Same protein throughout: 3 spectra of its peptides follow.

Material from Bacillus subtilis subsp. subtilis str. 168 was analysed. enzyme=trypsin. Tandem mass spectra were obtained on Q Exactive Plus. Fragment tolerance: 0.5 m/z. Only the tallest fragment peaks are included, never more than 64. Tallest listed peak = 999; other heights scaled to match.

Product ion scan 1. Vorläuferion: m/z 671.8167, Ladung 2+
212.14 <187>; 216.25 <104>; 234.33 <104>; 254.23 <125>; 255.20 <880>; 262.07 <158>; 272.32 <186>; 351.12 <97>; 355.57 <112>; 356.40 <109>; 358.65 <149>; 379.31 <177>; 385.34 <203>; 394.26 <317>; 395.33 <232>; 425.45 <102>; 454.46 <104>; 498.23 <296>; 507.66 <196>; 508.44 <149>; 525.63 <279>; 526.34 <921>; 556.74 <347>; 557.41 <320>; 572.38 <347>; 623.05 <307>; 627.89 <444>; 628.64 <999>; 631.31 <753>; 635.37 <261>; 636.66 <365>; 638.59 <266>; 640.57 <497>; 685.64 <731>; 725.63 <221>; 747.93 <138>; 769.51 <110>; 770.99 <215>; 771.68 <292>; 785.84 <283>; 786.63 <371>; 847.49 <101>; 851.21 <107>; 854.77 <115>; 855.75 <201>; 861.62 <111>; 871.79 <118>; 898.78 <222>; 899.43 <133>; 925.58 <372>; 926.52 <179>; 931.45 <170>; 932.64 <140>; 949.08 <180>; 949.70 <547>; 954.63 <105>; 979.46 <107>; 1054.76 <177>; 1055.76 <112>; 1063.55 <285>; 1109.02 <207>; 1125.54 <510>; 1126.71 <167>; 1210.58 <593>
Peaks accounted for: b2 (216.25), y3 (394.26), y4 (557.41), b5 (572.38), b6 (685.64), b7-NH3 (769.51), y6 (771.68), b7 (786.63), y7 (899.43), b8-H2O (931.45), b8 (949.70), b9 (1063.55), b10 (1210.58)
ID: NTDLQITYNFN
Est. probability: 0.99

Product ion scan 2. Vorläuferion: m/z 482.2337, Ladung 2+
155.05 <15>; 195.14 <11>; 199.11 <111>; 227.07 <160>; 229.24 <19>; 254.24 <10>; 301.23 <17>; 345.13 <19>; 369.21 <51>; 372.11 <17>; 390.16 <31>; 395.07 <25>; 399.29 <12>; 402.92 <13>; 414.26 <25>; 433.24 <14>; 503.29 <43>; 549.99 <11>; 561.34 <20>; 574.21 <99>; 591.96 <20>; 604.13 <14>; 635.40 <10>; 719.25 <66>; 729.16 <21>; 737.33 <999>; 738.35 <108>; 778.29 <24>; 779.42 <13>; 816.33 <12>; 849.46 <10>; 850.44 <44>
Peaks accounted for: a2 (199.11), b2 (227.07), y6 2+ (369.21), b3 (390.16), y4 (503.29), y5 (574.21), y6-H2O (719.25), b6 (729.16), y6 (737.33), y6 13C (738.35), y7 (850.44)
ID: ILYAMHTD
Est. probability: 0.99

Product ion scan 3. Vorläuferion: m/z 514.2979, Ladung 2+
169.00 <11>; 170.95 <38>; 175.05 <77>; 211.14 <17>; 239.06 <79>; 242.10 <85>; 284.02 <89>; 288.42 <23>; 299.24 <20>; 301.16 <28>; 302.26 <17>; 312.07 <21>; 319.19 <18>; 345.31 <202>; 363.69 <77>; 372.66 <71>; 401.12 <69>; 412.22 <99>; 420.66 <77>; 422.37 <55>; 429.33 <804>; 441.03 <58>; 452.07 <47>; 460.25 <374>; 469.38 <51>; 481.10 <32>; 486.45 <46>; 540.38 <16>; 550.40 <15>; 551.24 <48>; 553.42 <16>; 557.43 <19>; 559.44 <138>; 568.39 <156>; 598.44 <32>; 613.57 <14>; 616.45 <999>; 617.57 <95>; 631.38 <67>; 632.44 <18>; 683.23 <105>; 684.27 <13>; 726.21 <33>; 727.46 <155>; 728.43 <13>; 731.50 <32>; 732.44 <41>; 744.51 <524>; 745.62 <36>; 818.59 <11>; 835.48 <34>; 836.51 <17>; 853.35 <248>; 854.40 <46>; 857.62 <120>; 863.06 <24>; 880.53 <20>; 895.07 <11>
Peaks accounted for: b2 (170.95), y1 (175.05), b3 (284.02), y2 (288.42), y3 (345.31), b4 (412.22), y8 2+ (429.33), y4 (460.25), b5 (469.38), b6-NH3 (551.24), y5 (559.44), b6 (568.39), y6-H2O (598.44), y6 (616.45), y6 13C (617.57), b7 (683.23), b7 13C (684.27), y7-NH3 (727.46), y7-NH3 13C (728.43), y7 (744.51), y7 13C (745.62), b9-H2O (835.48), b9 (853.35), b9 13C (854.40), y8 (857.62)
ID: GIIQGVDGIR
Est. probability: 0.99

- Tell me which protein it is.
  DNA topoisomerase 4 subunit A (parC, Q45066).

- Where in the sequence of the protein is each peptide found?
  ILYAMHTD (47-54), GIIQGVDGIR (220-229), NTDLQITYNFN (321-331).

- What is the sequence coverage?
  29 out of 806 residues (4%).